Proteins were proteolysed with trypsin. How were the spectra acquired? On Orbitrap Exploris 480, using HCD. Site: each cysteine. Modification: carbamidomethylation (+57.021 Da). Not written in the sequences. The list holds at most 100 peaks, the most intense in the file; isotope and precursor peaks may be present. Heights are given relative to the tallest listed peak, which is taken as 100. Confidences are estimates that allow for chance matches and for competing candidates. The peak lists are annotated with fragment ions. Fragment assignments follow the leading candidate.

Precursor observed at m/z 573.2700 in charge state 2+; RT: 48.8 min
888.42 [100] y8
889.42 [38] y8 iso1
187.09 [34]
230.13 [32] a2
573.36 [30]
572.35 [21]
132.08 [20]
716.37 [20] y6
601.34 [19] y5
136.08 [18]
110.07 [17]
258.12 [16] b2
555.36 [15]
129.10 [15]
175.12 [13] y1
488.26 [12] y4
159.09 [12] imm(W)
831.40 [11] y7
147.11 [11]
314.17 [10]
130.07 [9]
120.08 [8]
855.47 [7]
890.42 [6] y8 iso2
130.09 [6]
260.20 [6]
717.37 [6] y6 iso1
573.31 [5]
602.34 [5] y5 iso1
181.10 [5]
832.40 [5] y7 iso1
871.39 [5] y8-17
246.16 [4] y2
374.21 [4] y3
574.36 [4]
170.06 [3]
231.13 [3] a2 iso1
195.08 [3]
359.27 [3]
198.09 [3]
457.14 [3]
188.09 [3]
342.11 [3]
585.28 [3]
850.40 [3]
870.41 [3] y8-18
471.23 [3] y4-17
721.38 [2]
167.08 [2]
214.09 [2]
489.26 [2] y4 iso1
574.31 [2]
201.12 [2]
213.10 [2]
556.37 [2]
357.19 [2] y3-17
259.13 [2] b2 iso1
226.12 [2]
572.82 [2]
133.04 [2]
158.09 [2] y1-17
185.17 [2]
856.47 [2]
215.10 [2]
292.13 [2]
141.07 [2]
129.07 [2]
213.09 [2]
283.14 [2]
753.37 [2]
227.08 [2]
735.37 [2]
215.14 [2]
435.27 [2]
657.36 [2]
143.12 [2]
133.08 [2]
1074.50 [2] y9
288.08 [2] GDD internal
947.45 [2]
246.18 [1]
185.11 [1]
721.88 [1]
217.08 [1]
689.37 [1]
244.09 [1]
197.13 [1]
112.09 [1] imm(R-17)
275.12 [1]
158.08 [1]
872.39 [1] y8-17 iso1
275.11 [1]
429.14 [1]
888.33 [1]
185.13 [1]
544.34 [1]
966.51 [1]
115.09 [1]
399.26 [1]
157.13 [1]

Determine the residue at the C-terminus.
R = arginine.

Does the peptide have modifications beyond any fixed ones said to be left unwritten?
None.

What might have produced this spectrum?
AWGDDLNQAR
Estimated probability: 99%

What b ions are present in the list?
b2.

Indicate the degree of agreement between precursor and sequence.
We calculate m/z 573.2703, so the error is -0.6 ppm.

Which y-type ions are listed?
y1, y2, y3, y4, y5, y6, y7, y8 and y9.